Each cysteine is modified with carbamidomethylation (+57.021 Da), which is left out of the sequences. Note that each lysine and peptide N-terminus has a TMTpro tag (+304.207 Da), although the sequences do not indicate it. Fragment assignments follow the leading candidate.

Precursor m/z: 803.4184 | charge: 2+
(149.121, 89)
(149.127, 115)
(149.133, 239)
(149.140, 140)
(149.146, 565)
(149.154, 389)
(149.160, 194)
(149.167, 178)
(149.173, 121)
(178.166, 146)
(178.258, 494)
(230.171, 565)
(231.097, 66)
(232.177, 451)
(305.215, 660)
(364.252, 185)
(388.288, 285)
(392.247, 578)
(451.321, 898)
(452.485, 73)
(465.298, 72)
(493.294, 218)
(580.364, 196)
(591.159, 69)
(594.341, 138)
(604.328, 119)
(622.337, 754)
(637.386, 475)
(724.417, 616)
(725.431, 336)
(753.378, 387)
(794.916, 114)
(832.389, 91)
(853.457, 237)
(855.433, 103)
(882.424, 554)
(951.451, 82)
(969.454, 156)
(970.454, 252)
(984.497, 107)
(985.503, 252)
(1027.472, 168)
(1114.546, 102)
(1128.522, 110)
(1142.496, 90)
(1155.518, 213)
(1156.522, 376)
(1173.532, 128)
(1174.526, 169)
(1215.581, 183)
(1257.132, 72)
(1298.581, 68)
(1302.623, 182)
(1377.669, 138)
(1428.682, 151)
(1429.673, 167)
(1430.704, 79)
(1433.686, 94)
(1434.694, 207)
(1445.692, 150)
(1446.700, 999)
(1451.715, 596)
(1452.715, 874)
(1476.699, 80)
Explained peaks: y1 +K 451.32, y2 +E 580.36, y3 +G 637.39, y4 +S 724.42, y5 +E 853.46, y6 +M 984.50, b1 +S 392.25, b2 +T 493.29, b3 +E 622.34, b4 +M 753.38, b5 +E 882.42, b6 +S 969.45, b8 +GE 1155.52, b3-H2O 604.33, b6-H2O 951.45, a1 364.25, a2 465.30, a3 594.34, whole tag 305.22
Peptide: STEMESGEK
Certainty: 99%
Mods: only the fixed ones
Chemical formula: C54[13C]14H114N12[15N]4O25S
Monoisotopic mass: 1604.8213 Da
Backbone bonds with an ion: 8 of 8
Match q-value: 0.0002
From protein: Titin (Ttn, A2ASS6)
Organism: Mus musculus
Neutral mass: 1604.822 Da
Residues the ladder does not order: none

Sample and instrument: organism=Mus musculus. The digestion used trypsin. MS2 spectra: HCD, acquired on Orbitrap Fusion Lumos.